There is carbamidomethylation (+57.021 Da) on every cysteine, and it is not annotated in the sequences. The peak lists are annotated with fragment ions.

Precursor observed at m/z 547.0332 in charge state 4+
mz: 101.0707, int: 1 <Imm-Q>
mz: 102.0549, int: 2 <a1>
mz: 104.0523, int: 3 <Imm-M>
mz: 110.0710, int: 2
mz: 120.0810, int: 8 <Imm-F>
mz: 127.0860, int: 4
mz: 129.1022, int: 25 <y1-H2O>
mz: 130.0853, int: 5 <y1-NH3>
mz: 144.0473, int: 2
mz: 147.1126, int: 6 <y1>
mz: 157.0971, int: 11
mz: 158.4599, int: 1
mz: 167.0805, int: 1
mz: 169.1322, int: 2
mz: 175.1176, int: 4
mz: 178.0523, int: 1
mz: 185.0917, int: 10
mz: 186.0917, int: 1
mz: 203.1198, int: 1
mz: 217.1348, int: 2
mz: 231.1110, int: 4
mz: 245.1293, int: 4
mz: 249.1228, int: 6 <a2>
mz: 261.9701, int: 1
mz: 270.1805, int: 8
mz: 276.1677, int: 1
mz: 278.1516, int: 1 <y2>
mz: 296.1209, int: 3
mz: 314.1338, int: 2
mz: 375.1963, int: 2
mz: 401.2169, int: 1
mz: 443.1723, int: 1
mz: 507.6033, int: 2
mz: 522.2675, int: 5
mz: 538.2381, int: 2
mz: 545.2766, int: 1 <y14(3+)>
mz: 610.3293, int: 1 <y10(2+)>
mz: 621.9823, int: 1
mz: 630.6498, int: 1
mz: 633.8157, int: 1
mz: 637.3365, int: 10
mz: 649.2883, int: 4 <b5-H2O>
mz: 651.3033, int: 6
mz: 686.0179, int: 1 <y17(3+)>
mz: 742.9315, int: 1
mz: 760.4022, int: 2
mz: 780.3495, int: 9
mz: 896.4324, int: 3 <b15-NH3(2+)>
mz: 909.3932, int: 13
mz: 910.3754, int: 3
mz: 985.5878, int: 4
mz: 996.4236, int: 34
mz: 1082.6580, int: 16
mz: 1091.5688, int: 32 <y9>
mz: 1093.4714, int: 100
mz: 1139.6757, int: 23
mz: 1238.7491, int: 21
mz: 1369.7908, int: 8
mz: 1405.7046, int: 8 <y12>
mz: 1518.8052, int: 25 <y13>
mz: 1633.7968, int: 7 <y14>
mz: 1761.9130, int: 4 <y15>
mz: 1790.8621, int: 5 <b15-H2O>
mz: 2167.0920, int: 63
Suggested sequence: EFFKDLGEKPFRADQVMK 0.99
Formula: C100H153N25O28S
Monoisotopic mass: 2184.1038 Da
Precursor mass error: -0.0 ppm
Share of listed intensity explained: 28%
Cleavages seen: 9 of 17
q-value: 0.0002
From protein: Dual-specificity RNA methyltransferase RlmN (rlmN, Q8XAA4)
Location: 30-47
Protein's organism: Escherichia coli
Precursor neutral mass: 2184.104 Da
Stretches of unproven order: G7-E8, P10-V16

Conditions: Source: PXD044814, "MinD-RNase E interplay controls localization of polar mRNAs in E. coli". Organism(s): Escherichia coli. Experimental condition: strain: chi1488 (minicell-producing); material: minicells (cell poles); extract: anti-GFP pull-down of MS2-GFP-bound RNA, on-bead tryptic digest. The digest was prepared with trypsin. The measurements were made on Q Exactive Plus. Fragments with a clear isotope pattern were recalculated as singly charged ions.